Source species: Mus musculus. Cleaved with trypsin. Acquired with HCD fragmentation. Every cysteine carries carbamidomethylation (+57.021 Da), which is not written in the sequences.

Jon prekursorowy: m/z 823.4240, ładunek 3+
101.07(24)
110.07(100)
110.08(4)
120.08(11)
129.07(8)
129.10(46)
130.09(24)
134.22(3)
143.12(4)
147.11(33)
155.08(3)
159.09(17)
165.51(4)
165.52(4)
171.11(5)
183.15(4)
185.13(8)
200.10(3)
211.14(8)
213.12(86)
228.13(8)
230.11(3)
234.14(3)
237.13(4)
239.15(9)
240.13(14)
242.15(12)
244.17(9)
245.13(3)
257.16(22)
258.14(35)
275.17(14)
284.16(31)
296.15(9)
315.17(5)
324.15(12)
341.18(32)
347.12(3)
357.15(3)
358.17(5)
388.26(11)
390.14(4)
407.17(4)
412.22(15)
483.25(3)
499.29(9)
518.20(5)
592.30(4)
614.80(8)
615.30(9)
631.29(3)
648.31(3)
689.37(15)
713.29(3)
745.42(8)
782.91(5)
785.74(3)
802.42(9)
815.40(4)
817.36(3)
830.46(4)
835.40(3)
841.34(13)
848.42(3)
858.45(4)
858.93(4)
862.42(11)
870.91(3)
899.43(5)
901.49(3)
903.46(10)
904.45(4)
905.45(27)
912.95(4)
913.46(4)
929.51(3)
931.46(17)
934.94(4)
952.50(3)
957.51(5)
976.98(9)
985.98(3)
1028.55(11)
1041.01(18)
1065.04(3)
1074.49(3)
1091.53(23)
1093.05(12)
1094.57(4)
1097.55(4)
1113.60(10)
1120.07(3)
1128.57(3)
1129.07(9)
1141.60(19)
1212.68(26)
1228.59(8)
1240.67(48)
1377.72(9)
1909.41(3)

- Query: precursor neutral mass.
  From (m/z − 1.00728) × 3 we get 2467.250 Da.

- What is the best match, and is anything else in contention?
  [Acetyl]-AVAGAAYREPLVHWCTQQLQK (0.99)

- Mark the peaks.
  101.07 Q immonium | 110.07 H immonium | 129.07 int(AG) | 129.10 y1-H2O | 130.09 y1-NH3 | 143.12 int(VA-CO) | 147.11 y1 | 159.09 W immonium | 171.11 int(VA) | 183.15 int(PL-CO) | 185.13 a2 | 200.10 int(AGA) | 211.14 int(PL) | 213.12 b2 | 228.13 int(VAG) | 230.11 int(TQ) | 237.13 int(VH) | 242.15 int(QL) | 257.16 y2-H2O | 258.14 y2-NH3 | 275.17 y2 | 284.16 b3 | 296.15 int(HW-CO) | 324.15 int(HW) | 341.18 b4 | 347.12 int(WC) | 358.17 int(TQQ) | 388.26 y3 | 390.14 int(CTQ) | 412.22 b5 | 483.25 b6 | 499.29 y4-NH3 | 518.20 int(CTQQ) | 614.80 y9^2 | 615.30 y9^2 iso1 | 689.37 b13^2 | 745.42 y6 | 785.74 y20^3 | 802.42 b8 | 862.42 b15^2 | 903.46 y14-NH3^2 | 905.45 y7 | 912.95 b16^2 | 913.46 b9-H2O | 931.46 b9 | 976.98 b17^2 | 1041.01 b18^2 | 1074.49 y8-NH3 | 1091.53 y8 | 1093.05 y18^2 | 1097.55 b19^2 | 1113.60 a11 | 1120.07 y19-NH3^2 | 1128.57 y19^2 | 1141.60 b11 | 1212.68 a12 | 1228.59 y9 | 1240.67 b12 | 1377.72 b13